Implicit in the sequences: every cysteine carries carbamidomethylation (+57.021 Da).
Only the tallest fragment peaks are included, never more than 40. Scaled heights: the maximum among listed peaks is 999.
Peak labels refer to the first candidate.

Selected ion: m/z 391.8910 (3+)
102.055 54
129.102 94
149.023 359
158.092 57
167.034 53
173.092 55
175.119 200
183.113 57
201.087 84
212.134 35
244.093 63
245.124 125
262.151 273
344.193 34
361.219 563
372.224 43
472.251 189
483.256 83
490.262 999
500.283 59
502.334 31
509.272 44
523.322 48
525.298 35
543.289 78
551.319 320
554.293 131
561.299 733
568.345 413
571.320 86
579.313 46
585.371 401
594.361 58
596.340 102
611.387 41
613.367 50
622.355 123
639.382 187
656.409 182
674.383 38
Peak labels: 175.119: y1 +R | 262.151: y2 +S | 361.219: y3 +V | 490.262: y4 +E | 561.299: y5 +A | 674.383: y6 +L | 129.102: b2^2 +KK | 372.224: b3 +D | 500.283: b4 +Q | 613.367: b5 +L | 158.092: y1-NH3 | 245.124: y2-NH3 | 344.193: y3-NH3 | 472.251: y4-H2O | 543.289: y5-H2O | 483.256: b4-NH3 | 596.340: b5-NH3 | 585.371: a5 | 173.092: internal AE-CO | 201.087: internal AE | 244.093: internal DQ | 102.055: imm E
Shortlist:
* KKDQLAEVSR (confident, 99%)
PTMs: none | Formula: C49H88N16O17 | Monoisotopic mass: 1172.6513 Da | Mass error: -0.1 ppm | Share of listed intensity explained: 66% | Bond coverage: 8 of 9 | Precursor neutral mass: 1172.651 Da

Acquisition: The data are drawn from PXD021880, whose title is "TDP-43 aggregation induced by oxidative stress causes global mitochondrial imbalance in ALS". Organism(s): Mus musculus. Protease for the digest: trypsin. What were the spectra measured on? Q Exactive HF. The software merged each recognised isotope cluster into one peak at charge 1.